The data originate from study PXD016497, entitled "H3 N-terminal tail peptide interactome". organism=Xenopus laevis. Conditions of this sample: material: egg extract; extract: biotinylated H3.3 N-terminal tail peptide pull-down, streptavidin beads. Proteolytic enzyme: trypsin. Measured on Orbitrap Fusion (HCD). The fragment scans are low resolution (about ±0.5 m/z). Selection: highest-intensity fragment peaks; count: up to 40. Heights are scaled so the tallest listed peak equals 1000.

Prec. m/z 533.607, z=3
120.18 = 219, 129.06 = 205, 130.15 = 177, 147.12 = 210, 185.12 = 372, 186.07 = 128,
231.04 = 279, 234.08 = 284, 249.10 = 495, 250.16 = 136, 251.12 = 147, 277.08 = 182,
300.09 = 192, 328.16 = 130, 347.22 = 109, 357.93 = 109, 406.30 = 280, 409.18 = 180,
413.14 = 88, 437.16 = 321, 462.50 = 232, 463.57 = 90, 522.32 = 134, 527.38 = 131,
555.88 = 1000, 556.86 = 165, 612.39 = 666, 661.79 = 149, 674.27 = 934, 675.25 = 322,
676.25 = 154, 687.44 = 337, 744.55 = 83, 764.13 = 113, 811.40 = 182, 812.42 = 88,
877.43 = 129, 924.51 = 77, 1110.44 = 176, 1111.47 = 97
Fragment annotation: [(120.18, "imm(F)"), (129.06, "y1-H2O"), (147.12, "y1"), (234.08, "y2"), (249.10, "a2"), (277.08, "b2"), (347.22, "y3"), (406.30, "y7^2+"), (527.38, "y9^2+"), (555.88, "y10^2+"), (612.39, "y11^2+"), (661.79, "y12^2+"), (674.27, "y6"), (811.40, "y7"), (812.42, "y7 isotope"), (924.51, "y8"), (1110.44, "y10"), (1111.47, "y10 isotope")]
Best hit: EFVIGELHPDDLSK [0.99]
Mods: none; Molecular formula: C72H111N17O24; Share of listed intensity explained: 58%; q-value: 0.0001; From protein: Cytochrome b5 (cyb5a.L, Q6DE13); Location: 76-89; Precursor neutral mass: 1597.799 Da; Order not fixed by the main ion series: E1-F2, P9-D11